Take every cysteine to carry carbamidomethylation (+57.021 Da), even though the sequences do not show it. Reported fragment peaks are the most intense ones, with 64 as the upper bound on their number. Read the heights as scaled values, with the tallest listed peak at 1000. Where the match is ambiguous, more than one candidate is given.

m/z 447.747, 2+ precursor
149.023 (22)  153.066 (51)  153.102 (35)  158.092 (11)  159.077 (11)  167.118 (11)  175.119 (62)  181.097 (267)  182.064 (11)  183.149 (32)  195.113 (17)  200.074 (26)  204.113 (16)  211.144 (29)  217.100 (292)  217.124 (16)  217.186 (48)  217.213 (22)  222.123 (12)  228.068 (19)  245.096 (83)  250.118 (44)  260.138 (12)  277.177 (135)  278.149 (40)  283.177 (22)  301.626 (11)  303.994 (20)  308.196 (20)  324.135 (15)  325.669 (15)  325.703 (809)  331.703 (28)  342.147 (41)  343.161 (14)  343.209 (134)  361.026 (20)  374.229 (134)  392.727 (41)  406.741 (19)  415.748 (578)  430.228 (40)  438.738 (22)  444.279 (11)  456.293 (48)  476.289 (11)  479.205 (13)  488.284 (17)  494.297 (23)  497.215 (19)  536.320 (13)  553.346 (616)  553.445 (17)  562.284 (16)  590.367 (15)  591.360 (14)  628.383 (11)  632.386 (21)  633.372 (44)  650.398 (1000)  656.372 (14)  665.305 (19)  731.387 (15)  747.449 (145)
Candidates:
  M[Oxidation]PPPLPAR	99%
Mods: oxidation on M1; Molecular formula: C40H67N11O10S; Matched intensity: 86%; Backbone bonds with an ion: 6 of 7; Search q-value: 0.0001; Measured neutral mass: 893.479 Da
Interpreted peaks:
650.398 y6
325.703 y6^2+
553.346 y5
415.748 precursor-CH4SO^2+
217.100 a2
181.097 b2-CH4SO
747.449 y7
277.177 y5^2+
374.229 y7^2+
343.209 y3
245.096 b2
175.119 y1
456.293 y4
633.372 y6-NH3
342.147 b3
278.149 b3-CH4SO
183.149 internal-PL-CO
211.144 internal-PL
438.738 precursor-H2O^2+
308.196 internal-PPL
195.113 internal-PP
488.284 b5-CH4SO
324.135 b3-H2O
656.372 b7-CH4SO
536.320 y5-NH3
167.118 internal-PP-CO
476.289 internal-PPLPA
158.092 y1-NH3

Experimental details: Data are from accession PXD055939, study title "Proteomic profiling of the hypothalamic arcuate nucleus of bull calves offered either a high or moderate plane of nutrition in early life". Species: Bos taurus. Experimental condition: material: hypothalamic arcuate nucleus. Protein digestion was performed with trypsin. Recorded with HCD fragmentation (instrument: Q Exactive HF).